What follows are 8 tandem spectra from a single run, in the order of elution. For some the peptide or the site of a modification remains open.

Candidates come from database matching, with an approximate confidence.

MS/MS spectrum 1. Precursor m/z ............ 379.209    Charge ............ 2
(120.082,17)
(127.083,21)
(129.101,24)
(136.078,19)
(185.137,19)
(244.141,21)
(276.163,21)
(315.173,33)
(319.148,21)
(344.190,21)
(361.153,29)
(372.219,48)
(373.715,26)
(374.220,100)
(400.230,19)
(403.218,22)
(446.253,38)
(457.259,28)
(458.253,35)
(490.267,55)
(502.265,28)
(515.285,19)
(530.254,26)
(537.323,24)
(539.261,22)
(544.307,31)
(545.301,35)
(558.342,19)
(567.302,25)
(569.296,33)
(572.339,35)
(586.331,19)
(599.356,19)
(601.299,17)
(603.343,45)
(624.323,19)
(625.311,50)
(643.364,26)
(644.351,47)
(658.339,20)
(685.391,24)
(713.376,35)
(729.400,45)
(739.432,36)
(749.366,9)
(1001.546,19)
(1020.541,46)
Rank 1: no reliable match

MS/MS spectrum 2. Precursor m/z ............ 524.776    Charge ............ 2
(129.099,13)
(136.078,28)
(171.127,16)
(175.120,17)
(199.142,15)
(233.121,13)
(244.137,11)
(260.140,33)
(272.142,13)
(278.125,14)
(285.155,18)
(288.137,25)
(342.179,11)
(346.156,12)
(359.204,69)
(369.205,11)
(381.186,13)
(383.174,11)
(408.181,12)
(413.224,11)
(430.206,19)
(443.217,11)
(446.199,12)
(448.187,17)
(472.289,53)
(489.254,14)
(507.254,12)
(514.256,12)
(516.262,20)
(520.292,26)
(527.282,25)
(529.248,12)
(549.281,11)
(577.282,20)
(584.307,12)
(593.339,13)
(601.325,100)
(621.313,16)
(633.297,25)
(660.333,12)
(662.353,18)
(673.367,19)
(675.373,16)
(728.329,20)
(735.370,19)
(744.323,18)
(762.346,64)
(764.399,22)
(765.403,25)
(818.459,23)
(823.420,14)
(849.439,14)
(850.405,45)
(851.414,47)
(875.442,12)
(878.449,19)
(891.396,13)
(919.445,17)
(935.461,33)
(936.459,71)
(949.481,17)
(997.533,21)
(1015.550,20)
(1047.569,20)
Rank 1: IGNYEIPSR
Estimated confidence: near certain
Not ruled out: nothing close
Modified residues: none; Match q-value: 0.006
Peaks accounted for:
y5 601.325
y3 359.204
y4 472.289
y8 935.461
immonium Y 136.078
y6 764.399
parent-17^2 516.262
y7 878.449
b4-18 430.206
b3 285.155
y1 175.120
y5-17 584.307
y3-17 342.179
y2-18 244.137

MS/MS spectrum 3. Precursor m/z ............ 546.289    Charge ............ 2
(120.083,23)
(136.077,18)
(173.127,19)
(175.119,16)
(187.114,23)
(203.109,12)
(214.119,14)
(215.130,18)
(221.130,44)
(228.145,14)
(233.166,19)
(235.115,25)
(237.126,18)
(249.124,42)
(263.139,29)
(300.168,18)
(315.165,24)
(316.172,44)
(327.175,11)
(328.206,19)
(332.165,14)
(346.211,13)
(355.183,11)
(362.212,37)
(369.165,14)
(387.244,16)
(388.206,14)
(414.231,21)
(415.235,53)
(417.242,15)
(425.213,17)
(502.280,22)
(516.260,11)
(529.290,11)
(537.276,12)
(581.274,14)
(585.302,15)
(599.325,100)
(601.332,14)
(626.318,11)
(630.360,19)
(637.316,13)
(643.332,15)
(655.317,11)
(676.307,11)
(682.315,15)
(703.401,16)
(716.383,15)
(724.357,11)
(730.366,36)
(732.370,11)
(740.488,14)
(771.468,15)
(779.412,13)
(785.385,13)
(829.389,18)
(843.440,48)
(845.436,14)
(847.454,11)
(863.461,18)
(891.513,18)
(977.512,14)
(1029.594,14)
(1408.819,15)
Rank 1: TFIMPGQAAR
Estimated confidence: likely
Not ruled out: nothing close
Peaks accounted for:
y6 599.325
y8 843.440
a2 221.130
b2 249.124
b3 362.212
y7 730.366
immonium F 120.083
y5 502.280
b8-17 829.389
y6^2 300.168
internal PGQAA 425.213
y1 175.119
y2-18 228.145
parent-18^2 537.276

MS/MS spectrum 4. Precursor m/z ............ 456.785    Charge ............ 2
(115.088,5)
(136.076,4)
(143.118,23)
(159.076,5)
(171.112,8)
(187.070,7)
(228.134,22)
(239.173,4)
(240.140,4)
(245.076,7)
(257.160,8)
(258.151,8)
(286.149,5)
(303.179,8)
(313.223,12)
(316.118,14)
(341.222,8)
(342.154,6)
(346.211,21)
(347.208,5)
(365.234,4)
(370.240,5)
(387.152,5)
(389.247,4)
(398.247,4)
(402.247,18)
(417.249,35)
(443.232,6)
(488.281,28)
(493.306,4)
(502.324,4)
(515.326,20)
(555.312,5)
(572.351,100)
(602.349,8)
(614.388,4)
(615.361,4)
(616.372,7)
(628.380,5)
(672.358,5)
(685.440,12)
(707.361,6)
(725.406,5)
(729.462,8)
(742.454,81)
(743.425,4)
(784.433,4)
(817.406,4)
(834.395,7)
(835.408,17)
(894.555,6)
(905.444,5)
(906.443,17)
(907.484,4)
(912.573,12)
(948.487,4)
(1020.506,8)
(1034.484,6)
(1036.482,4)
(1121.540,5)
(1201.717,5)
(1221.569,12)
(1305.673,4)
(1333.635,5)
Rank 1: GLGLGLVQR
Estimated confidence: very likely
Not ruled out: nothing close
Modified residues: none; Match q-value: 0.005
Peaks accounted for:
y5 572.351
y7 742.454
a2 143.118
b3 228.134
y4 515.326
y3 402.247
a4 313.223
y6 685.440
b4 341.222
b2 171.112
y2 303.179
y2-17 286.149
b5 398.247
b6-18 493.306

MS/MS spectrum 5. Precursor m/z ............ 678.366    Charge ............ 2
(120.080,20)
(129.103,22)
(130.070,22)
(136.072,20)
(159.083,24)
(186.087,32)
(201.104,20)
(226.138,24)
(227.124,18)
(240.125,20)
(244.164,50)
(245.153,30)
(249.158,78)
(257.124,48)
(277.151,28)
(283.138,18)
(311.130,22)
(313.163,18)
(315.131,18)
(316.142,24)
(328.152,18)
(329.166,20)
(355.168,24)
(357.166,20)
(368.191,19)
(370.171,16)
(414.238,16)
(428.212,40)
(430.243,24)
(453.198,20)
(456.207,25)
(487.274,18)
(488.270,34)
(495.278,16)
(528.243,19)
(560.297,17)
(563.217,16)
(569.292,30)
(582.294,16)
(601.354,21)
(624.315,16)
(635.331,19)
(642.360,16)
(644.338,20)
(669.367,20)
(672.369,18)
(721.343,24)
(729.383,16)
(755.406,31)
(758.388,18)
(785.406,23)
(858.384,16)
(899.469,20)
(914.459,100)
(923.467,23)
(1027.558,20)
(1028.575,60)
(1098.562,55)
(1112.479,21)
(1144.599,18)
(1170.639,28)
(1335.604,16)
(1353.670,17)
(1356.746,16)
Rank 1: unidentified

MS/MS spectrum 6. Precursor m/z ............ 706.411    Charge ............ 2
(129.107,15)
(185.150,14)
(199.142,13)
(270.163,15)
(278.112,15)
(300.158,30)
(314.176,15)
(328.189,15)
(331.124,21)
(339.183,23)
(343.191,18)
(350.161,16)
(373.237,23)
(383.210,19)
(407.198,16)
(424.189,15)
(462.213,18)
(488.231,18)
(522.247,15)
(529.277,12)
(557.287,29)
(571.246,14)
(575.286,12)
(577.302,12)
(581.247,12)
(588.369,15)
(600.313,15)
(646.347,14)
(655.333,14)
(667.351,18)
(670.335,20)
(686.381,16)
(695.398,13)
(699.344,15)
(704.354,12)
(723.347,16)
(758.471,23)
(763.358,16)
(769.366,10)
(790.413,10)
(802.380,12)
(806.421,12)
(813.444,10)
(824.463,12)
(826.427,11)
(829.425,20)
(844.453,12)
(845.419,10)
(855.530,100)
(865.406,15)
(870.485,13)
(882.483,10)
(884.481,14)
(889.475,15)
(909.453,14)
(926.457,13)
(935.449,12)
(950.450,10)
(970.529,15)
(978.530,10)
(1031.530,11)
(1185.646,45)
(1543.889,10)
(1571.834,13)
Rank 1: LISQDPGLSGALLK
Estimated confidence: toss-up
Not ruled out: nothing close
Peaks accounted for:
y9 855.530
y12 1185.646
b5 557.287
y8 758.471
internal SQD 331.124
y6 588.369
b8 824.463

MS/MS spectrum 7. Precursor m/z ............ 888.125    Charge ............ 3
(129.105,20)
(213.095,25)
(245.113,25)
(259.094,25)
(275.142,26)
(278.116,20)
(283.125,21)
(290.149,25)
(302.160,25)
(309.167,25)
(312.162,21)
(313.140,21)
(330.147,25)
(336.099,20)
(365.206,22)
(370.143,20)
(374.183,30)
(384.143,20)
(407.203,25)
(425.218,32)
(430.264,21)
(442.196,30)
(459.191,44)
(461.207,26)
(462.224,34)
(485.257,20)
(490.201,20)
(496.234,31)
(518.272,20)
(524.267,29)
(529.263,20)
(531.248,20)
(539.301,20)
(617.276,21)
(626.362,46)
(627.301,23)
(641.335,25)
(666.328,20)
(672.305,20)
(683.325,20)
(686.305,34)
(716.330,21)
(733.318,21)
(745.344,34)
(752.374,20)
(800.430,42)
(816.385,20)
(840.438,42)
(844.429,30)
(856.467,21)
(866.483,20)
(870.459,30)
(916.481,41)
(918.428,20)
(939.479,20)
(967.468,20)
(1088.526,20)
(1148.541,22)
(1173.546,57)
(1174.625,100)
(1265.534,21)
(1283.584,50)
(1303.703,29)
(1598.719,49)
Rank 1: unidentified

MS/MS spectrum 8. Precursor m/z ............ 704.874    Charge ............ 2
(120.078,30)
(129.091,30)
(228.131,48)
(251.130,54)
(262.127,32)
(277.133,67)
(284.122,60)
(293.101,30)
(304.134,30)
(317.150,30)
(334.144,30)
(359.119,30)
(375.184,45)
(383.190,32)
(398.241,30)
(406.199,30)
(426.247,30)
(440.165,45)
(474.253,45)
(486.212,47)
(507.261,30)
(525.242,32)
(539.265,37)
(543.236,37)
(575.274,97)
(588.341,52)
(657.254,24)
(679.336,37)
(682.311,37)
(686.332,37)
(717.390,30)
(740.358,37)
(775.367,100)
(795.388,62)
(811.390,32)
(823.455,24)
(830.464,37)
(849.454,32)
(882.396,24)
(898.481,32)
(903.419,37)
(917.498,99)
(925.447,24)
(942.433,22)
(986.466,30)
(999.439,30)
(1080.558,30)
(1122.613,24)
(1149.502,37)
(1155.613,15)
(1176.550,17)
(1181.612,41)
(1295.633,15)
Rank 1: IGGGILSAAPYMMK
Estimated confidence: long shot
Not ruled out: nothing close
Peaks accounted for:
b3 228.131
y11 1181.612
y6 740.358
y7 811.390
b5 398.241
y7^2 406.199
y13 1295.633

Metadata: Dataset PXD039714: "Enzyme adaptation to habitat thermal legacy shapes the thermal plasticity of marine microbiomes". Native proteomes of marine sediment microbial communities from sites along a latitudinal temperature gradient were analysed by shotgun proteomics. The study asks whether enzyme thermal adaptation to habitat temperature (mean annual temperature and variability) explains microbiome thermal plasticity. Protease: trypsin. Tandem mass spectra were obtained on TripleTOF 5600.